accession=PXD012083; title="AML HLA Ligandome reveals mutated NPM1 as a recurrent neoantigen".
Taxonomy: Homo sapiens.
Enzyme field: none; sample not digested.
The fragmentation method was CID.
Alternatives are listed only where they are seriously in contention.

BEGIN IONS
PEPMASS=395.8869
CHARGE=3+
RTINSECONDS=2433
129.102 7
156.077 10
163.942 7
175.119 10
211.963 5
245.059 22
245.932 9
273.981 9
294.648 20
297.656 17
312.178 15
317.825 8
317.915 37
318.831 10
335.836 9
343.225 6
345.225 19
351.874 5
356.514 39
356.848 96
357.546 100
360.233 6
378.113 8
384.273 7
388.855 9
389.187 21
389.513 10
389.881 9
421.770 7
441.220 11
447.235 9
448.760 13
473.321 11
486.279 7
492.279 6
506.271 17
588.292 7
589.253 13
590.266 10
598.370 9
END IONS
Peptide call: DVRVKFEHR
Est. probability: 0.99
Close rivals: none
PTMs: none; Elemental formula: C52H84N18O14; Intensity explained: 31%; Protein's organism: Homo sapiens; Precursor neutral mass: 1184.639 Da; Residues whose order the peaks leave open: R3-K5
Peak identities: 357.55 y_8^3, 294.65 y_4^2, 506.27 b_8^2, 312.18 y_2, 441.22 y_3, 175.12 y_1, 598.37 b_5, 389.88 parent-18^3, 588.29 y_4, 486.28 y_7^2